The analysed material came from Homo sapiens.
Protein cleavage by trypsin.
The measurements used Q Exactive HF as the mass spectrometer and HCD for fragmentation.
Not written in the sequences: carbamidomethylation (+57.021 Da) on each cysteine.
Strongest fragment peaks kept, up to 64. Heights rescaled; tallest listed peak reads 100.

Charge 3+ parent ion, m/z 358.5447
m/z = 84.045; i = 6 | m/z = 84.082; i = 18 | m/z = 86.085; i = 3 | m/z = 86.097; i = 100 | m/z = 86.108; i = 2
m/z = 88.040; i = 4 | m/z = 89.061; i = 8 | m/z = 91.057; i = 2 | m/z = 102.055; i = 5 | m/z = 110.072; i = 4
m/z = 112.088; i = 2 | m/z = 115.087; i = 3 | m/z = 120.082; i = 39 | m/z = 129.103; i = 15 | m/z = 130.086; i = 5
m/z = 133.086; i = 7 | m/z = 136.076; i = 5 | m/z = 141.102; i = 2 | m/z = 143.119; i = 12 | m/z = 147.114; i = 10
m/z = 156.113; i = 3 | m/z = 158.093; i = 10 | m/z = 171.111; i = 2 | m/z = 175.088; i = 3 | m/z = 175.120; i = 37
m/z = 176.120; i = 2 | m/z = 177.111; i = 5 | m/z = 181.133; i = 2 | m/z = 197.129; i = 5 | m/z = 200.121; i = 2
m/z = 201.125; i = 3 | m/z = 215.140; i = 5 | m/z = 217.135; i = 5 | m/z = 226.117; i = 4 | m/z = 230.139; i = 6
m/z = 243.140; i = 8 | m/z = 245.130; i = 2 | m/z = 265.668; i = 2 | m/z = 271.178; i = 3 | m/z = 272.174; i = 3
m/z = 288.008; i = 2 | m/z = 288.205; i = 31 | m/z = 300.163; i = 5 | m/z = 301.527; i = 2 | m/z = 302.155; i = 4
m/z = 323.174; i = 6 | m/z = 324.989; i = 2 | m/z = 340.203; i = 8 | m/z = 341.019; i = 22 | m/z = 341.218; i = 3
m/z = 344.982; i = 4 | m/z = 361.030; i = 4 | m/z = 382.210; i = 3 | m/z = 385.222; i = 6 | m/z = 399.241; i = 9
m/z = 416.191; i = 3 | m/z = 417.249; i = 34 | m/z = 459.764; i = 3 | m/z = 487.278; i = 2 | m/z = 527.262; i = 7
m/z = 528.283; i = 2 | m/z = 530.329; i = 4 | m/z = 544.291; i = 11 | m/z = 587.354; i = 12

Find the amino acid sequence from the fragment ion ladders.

Since the precursor at m/z 358.5447 has charge 3+, its neutral mass is 1072.612 Da.

y fragments, read from the C-terminus, starting with one water and one proton (19.018):
y1 175.120: +156.102 = R
y2 288.205: +113.085 = L/I
y3 417.249: +129.044 = E
y4 530.329: +113.080 = L/I
y5 587.354: +57.025 = G
Remainder from the last y ion to MH+: 486.27 = an unread stretch

b ladder (N-terminus first), start = proton (1.007):
b ion 340.203: +339.196 = an unread stretch
b ion 544.291: +204.088 = perhaps F + G (order unknown)

Between the cleavages of b 340.203 and y 587.354, by the precursor mass: 147.07 = F

That gives <gap 339.196>FGLELR; these steps do not settle the rest. L stands for leucine or isoleucine, which have the same mass.

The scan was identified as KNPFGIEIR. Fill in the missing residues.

KNP accounts for the 339.196 gap (calc. 339.191).
Total: 1072.603 Da calculated, 1072.612 Da from the precursor.

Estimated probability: 0.99
Assignments: 84.05 imm E-H2O, 84.08 imm K-NH3, 86.10 imm L/I, 102.06 imm E, 112.09 imm R-NH3, 120.08 imm F, 158.09 y1-NH3+, 175.12 y1+, 200.12 y3-H2O++, 217.14 int(PF-CO), 226.12 b2-NH3+, 245.13 int(PF), 265.67 y4++, 271.18 y2-NH3+, 288.21 y2+, 323.17 b3-NH3+, 340.20 b3+, 399.24 y3-H2O+, 417.25 y3+, 527.26 b5-NH3+, 530.33 y4+, 544.29 b5+, 587.35 y5+